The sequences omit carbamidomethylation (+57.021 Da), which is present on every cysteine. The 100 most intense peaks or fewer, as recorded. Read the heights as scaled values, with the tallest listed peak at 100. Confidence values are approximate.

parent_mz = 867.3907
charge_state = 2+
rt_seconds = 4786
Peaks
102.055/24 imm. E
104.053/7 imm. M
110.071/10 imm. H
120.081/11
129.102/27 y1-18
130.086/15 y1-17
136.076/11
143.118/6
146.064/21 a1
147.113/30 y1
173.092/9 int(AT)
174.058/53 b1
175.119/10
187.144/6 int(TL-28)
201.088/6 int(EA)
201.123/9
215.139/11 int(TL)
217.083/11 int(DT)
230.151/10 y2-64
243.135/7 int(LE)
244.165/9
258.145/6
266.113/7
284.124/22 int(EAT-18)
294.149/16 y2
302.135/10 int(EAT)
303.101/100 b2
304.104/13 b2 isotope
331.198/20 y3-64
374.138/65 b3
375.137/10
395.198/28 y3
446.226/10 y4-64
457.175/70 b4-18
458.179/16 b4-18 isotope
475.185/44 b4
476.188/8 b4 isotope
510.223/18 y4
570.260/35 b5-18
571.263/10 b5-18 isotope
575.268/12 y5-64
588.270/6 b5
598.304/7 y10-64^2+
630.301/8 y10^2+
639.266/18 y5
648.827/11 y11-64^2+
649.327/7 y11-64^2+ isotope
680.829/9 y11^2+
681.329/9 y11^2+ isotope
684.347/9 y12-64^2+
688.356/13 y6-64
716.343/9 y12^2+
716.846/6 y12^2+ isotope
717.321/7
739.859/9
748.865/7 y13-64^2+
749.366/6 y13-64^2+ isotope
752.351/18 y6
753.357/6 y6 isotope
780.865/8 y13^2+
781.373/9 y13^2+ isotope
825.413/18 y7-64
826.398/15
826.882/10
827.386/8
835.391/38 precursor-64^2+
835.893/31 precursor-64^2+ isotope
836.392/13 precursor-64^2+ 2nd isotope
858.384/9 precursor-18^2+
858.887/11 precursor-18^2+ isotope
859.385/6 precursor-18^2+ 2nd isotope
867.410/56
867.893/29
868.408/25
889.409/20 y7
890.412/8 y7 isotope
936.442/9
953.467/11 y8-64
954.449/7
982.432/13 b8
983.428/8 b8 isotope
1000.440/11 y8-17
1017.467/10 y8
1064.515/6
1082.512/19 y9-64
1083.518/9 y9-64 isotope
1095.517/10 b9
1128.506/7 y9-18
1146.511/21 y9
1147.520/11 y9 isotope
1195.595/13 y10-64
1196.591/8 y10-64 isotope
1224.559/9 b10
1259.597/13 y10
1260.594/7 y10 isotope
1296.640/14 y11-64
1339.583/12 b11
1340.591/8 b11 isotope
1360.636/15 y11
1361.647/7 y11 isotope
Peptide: [+42.0106]-MEATLEQHLEDTM[+15.9949]K
Estimated probability: 99%
PTMs: acetylation on the N-terminus and oxidation on M13
Monoisotopic mass: 1732.7648 Da
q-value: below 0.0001
Observed mass: 1732.767 Da
Order not fixed by the main ion series: none

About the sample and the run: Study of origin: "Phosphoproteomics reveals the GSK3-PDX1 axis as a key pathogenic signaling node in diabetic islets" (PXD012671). The study's record names Homo sapiens and Mus musculus. Recorded for this sample: material: pancreatic islets. Protein digestion was performed with trypsin. The instrument in this experiment was Q Exactive; ions were fragmented by HCD.